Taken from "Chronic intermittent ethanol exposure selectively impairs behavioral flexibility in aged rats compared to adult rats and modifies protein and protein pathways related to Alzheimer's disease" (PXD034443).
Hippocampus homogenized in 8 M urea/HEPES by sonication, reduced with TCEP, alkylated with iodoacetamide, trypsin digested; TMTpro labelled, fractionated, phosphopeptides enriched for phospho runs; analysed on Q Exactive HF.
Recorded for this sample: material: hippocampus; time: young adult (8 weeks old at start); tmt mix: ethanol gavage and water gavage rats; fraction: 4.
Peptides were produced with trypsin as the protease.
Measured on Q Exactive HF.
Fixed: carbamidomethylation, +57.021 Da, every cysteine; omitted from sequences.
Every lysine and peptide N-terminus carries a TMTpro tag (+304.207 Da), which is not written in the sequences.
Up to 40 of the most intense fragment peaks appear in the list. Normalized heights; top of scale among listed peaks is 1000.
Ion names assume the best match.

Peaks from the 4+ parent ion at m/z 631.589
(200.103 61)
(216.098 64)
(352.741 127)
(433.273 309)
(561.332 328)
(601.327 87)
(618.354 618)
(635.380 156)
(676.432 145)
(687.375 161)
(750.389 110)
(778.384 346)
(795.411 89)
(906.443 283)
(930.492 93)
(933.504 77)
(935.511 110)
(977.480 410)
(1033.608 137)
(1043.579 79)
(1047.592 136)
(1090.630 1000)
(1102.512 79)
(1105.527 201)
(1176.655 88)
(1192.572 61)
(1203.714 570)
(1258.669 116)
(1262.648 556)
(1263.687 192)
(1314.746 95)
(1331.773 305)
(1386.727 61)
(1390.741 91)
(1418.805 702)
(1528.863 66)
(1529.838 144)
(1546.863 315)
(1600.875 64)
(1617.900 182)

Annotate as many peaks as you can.
y3 +PQK	676.432
y7	1033.608
y8 +G	1090.630
y9 +L	1203.714
y10 +Q	1331.773
y11 +S	1418.805
y12 +Q	1546.863
y13 +A	1617.900
b1 +Q	433.273
b2 +Q	561.332
b3 +G	618.354
b4 +C	778.384
b5 +Q	906.443
b6 +A	977.480
b8 +QS	1192.572
y10-NH3	1314.746
y12-H2O	1528.863
y12-NH3	1529.838
y13-NH3	1600.875
b3-NH3	601.327
a4	750.389
internal QA	200.103
internal QS	216.098

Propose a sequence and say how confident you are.
QQGCQAQSQLGGGSRPQK
Estimated probability: 0.99
Close rivals: none

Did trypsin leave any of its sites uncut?
Zero missed sites.

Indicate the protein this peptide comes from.
DNA-binding protein SMUBP-2 (Ighmbp2, Q9EQN5), residues 836 to 853.